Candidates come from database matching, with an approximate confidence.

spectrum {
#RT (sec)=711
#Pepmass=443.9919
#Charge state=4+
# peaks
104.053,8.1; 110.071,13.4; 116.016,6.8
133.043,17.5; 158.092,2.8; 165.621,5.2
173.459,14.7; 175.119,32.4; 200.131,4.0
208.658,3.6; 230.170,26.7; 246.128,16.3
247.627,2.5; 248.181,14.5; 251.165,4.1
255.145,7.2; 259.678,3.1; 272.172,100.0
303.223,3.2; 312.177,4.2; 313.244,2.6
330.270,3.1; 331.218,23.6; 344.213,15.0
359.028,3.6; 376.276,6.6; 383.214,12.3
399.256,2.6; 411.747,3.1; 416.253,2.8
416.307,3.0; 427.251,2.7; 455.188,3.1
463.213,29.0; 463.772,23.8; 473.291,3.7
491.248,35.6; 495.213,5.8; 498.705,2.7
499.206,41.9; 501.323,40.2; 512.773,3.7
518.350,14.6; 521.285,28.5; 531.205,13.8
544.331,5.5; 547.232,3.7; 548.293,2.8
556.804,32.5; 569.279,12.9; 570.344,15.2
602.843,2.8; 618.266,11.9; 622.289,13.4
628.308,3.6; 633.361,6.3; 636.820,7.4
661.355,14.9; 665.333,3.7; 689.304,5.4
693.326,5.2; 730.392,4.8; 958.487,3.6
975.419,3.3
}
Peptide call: (+229.16)-TLGC(+57.02)ADK(+229.16)GEAHR
Confidence: 0.99
Molecular formula: C68[13C]8H127N21[15N]2O23S
Mass error: -1.1 ppm
Matched intensity: 43%
Bond coverage: 10 of 11
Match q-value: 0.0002
Organism: Homo sapiens
Observed mass: 1771.938 Da
Peak identities:
110.071	immonium H
133.043	immonium C(cam)
158.092	y1-NH3
175.119	y1
230.170	tag ion
247.627	y4-H2O 2+
303.223	a1
312.177	y2
331.218	b1
383.214	y3
416.307	a2
463.772	y6 2+
501.323	b3
512.773	y7-NH3 2+
521.285	y7 2+
544.331	internal ADK(+229.16)
548.293	y8-NH3 2+
556.804	y8 2+
569.279	y5
602.843	b7 2+
628.308	y9-NH3 2+
633.361	a4
636.820	y9 2+
661.355	b4
665.333	y10 2+

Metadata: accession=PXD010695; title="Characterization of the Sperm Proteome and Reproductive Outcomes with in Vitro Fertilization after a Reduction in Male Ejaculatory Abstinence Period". The analysed material came from Homo sapiens. The sample: material: sperm from semen; clinical group: normal. Cleavage enzyme: trypsin. How were the spectra acquired? On Orbitrap Fusion, using HCD.